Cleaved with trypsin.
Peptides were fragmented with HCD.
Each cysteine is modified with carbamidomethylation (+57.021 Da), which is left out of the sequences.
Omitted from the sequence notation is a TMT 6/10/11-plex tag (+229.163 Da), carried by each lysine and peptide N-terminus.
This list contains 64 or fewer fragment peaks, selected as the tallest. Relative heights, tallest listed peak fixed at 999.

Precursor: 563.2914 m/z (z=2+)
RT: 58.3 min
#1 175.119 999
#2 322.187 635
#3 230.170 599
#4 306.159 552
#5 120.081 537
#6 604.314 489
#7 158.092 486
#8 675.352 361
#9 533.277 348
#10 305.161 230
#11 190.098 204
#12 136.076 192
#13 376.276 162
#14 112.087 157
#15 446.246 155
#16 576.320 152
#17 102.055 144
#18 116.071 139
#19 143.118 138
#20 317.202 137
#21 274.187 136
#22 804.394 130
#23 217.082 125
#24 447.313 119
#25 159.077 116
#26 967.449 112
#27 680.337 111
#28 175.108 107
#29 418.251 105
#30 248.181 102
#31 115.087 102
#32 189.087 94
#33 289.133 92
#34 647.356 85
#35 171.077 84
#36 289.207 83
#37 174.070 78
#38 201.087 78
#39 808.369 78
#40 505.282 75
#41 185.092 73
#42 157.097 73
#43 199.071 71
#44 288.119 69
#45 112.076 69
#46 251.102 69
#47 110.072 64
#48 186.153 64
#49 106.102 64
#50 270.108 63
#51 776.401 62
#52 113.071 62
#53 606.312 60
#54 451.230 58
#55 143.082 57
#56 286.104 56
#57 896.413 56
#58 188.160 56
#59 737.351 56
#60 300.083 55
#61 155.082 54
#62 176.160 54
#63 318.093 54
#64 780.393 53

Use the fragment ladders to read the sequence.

For precursor m/z 563.2914 and charge 2+: neutral mass 1124.568 Da.

y ladder (C-terminus first), start = water + proton (19.018):
y1 175.119: +156.101 = R
y2 322.187: +147.068 = F
y3 451.230: +129.043 = E
y 680.337: +229.107 = a gap (could be Q + T, in either order)
Intact peptide (MH+) less the final y ion: 445.24 = a gap (could be D + T, or E + S, after taking off the terminal +229.16, in either order)

Here is the b series, read from the N-terminus and starting from a proton (1.007):
b1 317.202: +316.195 = S with the terminal +229.16
b2 446.246: +129.044 = E
b3 533.277: +87.031 = S
b4 604.314: +71.037 = A
b5 675.352: +71.038 = A
b6 804.394: +129.042 = E
(MH+ - H2O) less the final b ion: 303.17 = a gap (could be F + R, in either order)

Peptide: SESAAEFR | calculated mass: 1124.566 Da.

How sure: 0.99
Fragment annotation:
mz,ion
102.055,imm. E
112.087,imm. R-NH3
115.087,AA-CO internal
120.081,imm. F
143.082,AA internal
158.092,y1-NH3+
159.077,SA internal
175.119,y1+
189.087,ES-CO internal
199.071,ES-H2O internal
201.087,AE internal
217.082,ES internal
230.170,cleaved tag
270.108,ESA-H2O internal
288.119,ESA internal
289.207,a1+
305.161,y2-NH3+
317.202,b1+
322.187,y2+
418.251,a2+
446.246,b2+
451.230,y3+
505.282,a3+
533.277,b3+
576.320,a4+
604.314,b4+
647.356,a5+
675.352,b5+
680.337,y6+
776.401,a6+
804.394,b6+